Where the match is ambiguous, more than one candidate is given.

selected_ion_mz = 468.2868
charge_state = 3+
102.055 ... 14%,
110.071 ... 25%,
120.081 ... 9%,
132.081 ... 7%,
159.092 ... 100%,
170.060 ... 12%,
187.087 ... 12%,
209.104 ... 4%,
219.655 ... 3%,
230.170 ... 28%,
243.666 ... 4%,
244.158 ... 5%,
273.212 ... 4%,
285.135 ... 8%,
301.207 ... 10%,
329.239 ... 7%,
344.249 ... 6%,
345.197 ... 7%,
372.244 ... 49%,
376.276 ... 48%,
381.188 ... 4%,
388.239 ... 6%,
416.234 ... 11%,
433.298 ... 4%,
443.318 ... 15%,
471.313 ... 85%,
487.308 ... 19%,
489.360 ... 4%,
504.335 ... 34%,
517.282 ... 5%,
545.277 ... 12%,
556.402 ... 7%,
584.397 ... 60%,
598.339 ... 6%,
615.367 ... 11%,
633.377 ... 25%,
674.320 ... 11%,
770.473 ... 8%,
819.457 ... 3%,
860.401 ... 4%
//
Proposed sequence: [TMT6plex]-AAVLWEQK[TMT6plex]
Probability correct: 99%
Other contenders: none in contention
Mods: a TMT 6/10/11-plex tag on the N-terminus and a TMT 6/10/11-plex tag on K8 | Calculated monoisotopic mass: 1401.8386 Da | Mass error: -0.0 ppm | Matched intensity: 76% | Bonds covered: 7 of 7 | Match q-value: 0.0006 | Observed mass: 1401.839 Da | Order not shown by the fragments: none
Annotation: 376.276 (y1), 504.335 (y2), 633.377 (y3), 819.457 (y4), 301.207 (b1), 372.244 (b2), 471.313 (b3), 584.397 (b4), 770.473 (b5), 487.308 (y2-NH3), 244.158 (y2-NH3++), 615.367 (y3-H2O), 273.212 (a1), 344.249 (a2), 443.318 (a3), 556.402 (a4), 102.055 (immonium E), 159.092 (immonium W), 230.170 (tag ion)

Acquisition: The sample under study is from Homo sapiens. The digesting enzyme was trypsin. Which instrument? Q Exactive HF-X. The software merged each recognised isotope cluster into one peak at charge 1.